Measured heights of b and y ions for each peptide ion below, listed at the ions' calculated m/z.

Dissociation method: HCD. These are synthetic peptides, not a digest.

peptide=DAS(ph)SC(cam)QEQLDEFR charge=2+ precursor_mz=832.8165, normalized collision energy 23
175.119  0.36 y1
322.187  0.51 y2
354.070  0.13 b3
451.230  0.36 y3
566.257  1.00 y4
601.132  0.11 b5
612.769  0.08 y9^2
656.285  0.15 y10^2
679.341  0.66 y5
729.191  0.10 b6
739.784  0.17 y11^2
775.303  0.94 y12^2
807.400  0.71 y6
858.234  0.13 b7
936.442  0.68 y7
986.292  0.15 b8
1064.501  0.52 y8
1099.376  0.12 b9
1214.403  0.11 b10
1224.531  0.23 y9
1311.563  0.19 y10

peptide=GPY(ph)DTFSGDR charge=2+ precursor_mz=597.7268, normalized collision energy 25
155.081  0.19 b2
175.119  0.23 y1
290.146  0.05 y2
347.167  0.24 y3
398.111  0.34 b3
434.199  0.53 y4
513.138  0.39 b4
569.216  1.00 y9^2
581.268  0.53 y5
614.186  0.20 b5
682.315  0.40 y6
761.254  0.11 b6
797.342  0.43 y7
848.286  0.05 b7
1020.335  0.10 b9
1040.372  0.46 y8

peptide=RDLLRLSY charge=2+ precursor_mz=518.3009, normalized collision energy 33
182.081  0.75 y1
269.113  0.75 y2
272.135  0.63 b2
327.706  1.00 b5^2
382.197  0.05 y3
384.248  0.21 b6^2
385.219  0.31 b3
427.764  0.75 b7^2
498.303  0.43 b4
538.298  0.09 y4
651.382  0.18 y5
654.405  0.02 b5
764.466  0.69 y6
879.493  0.50 y7

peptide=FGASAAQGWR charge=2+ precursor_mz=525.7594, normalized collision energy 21
175.119  0.19 y1
205.097  0.59 b2
276.134  0.60 b3
344.680  0.02 y6^2
361.198  0.08 y2
363.166  0.27 b4
388.196  0.11 y7^2
418.220  0.50 y3
423.714  0.37 y8^2
434.203  0.30 b5
452.225  0.08 y9^2
505.241  0.17 b6
546.278  0.50 y4
617.315  1.00 y5
633.299  0.17 b7
688.353  0.68 y6
690.321  0.03 b8
775.385  0.92 y7
846.422  0.42 y8
876.400  0.09 b9
903.443  0.38 y9

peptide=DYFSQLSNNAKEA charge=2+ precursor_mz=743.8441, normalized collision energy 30
219.098  0.05 y2
279.098  1.00 b2
347.193  0.28 y3
418.230  0.12 y4
426.166  0.32 b3
513.198  0.12 b4
532.273  0.10 y5
604.799  0.09 y11^2
641.257  0.07 b5
646.315  0.17 y6
699.320  0.03 b12^2
733.348  0.54 y7
754.341  0.10 b6
841.373  0.02 b7
846.432  0.42 y8
974.490  0.14 y9
1061.522  0.53 y10
1140.496  0.06 b10
1208.591  0.20 y11

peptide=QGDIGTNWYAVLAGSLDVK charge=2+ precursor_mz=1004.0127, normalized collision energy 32
147.113  0.23 y1
186.087  0.15 b2
246.181  0.46 y2
301.114  0.78 b3
361.208  0.24 y3
414.198  0.15 b4
471.220  0.08 b5
474.292  0.16 y4
561.324  0.18 y5
572.267  0.09 b6
618.346  0.81 y6
686.310  0.04 b7
689.383  0.82 y7
802.467  1.00 y8
872.390  0.04 b8
901.535  0.47 y9
972.572  0.72 y10
1135.636  0.66 y11
1321.715  0.30 y12
1435.758  0.19 y13
1536.806  0.14 y14
1593.827  0.18 y15

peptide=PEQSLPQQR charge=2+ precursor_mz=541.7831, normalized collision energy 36
175.119  0.10 y1
227.103  0.38 b2
264.648  0.07 y4^2
303.178  0.04 y2
355.161  0.18 b3
431.236  0.04 y3
442.193  0.08 b4
493.257  0.01 y8^2
528.289  1.00 y4
555.277  0.01 b5
641.373  0.18 y5
728.405  0.52 y6
856.464  0.61 y7
985.506  0.36 y8

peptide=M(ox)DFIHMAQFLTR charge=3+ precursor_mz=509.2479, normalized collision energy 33
175.119  0.35 y1
263.070  0.08 b2
268.663  0.05 y4^2
276.167  0.36 y2
330.644  0.08 b5^2
389.251  0.55 y3
396.164  0.09 b6^2
410.138  0.06 b3
431.683  0.04 b7^2
433.731  0.03 y7^2
495.712  0.06 b8^2
502.261  0.38 y8^2
523.222  0.06 b4
536.319  1.00 y4
558.803  0.07 y9^2
632.337  0.06 y10^2
660.281  0.11 b5
664.378  0.62 y5
689.850  0.12 y11^2
735.415  0.92 y6
791.321  0.04 b6
862.359  0.06 b7
866.455  0.33 y7
990.417  0.05 b8
1003.514  0.10 y8

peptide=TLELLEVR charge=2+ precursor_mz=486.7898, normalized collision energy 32
175.119  0.14 y1
215.139  0.31 b2
274.187  0.17 y2
344.182  0.07 b3
403.230  0.10 y3
516.314  0.18 y4
629.398  0.36 y5
758.441  1.00 y6
871.525  0.05 y7

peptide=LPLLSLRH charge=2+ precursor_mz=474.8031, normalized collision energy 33
156.077  0.29 y1
211.144  0.60 b2
312.178  0.04 y2
313.193  0.03 y5^2
324.228  0.17 b3
369.735  0.05 y6^2
418.261  0.71 y7^2
425.262  0.07 y3
437.312  0.02 b4
512.294  0.54 y4
625.378  1.00 y5
738.462  0.72 y6
793.529  0.03 b7
835.515  0.24 y7

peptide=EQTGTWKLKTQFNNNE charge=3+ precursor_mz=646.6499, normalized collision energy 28
148.060  1.00 y1
258.108  0.68 b2
262.103  0.51 y2
359.156  0.08 b3
376.146  0.10 y3
490.189  0.05 y4
517.225  0.05 b5
536.793  0.03 b9^2
554.275  0.13 y9^2
587.317  0.10 b10^2
651.346  0.13 b11^2
724.880  0.10 b12^2
761.886  0.03 y12^2
781.902  0.38 b13^2
790.397  0.16 y13^2
831.400  0.11 b7
838.923  0.35 b14^2
840.921  0.62 y14^2
895.945  0.19 b15^2
944.484  0.10 b8
994.459  0.05 y8
1072.579  0.06 b9

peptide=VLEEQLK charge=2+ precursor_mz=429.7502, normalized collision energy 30
147.113  0.07 y1
213.160  0.19 b2
260.197  0.12 y2
380.216  0.03 y6^2
388.255  0.08 y3
517.298  0.19 y4
646.341  1.00 y5
759.425  0.58 y6